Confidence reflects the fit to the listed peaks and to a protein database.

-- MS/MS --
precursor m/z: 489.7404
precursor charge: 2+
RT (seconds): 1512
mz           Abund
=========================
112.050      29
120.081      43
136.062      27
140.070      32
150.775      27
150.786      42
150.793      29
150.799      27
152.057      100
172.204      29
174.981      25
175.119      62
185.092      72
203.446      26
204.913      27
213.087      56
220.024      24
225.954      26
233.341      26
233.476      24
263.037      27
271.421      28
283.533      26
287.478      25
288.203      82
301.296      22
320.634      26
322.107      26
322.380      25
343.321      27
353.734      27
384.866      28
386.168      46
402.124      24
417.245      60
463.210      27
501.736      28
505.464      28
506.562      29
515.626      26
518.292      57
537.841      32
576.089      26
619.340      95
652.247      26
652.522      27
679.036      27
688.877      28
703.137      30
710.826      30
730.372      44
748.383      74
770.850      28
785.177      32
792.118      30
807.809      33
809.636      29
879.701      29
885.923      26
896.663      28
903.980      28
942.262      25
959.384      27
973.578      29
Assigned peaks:
| m/z | ion |
|---|---|
| 175.119 | y1 |
| 213.087 | b2-H2O |
| 288.203 | y2 |
| 417.245 | y3 |
| 518.292 | y4 |
| 619.340 | y5 |
| 730.372 | y6-H2O |
| 748.383 | y6 |
Proposed sequence: ETETTELR (0.99)
Mods: none; Elemental formula: C39H67N11O18; Theoretical neutral mass: 977.4666 Da; Error: -0.3 ppm; Explained intensity: 24%; Bond coverage: 6 of 7; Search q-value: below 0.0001; Neutral mass: 977.466 Da; Stretches of unproven order: E1-T2

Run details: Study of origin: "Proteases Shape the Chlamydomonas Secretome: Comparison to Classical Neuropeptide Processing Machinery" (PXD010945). The origin of the sample is Chlamydomonas reinhardtii. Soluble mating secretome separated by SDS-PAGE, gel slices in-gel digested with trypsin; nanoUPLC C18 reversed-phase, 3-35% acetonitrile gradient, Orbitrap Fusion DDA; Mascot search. Conditions of this sample: material: soluble secretome of mating gametes; extract: SDS-PAGE gel slice, tryptic digest. Proteins were subjected to digestion with trypsin. Acquisition instrument: Orbitrap Fusion.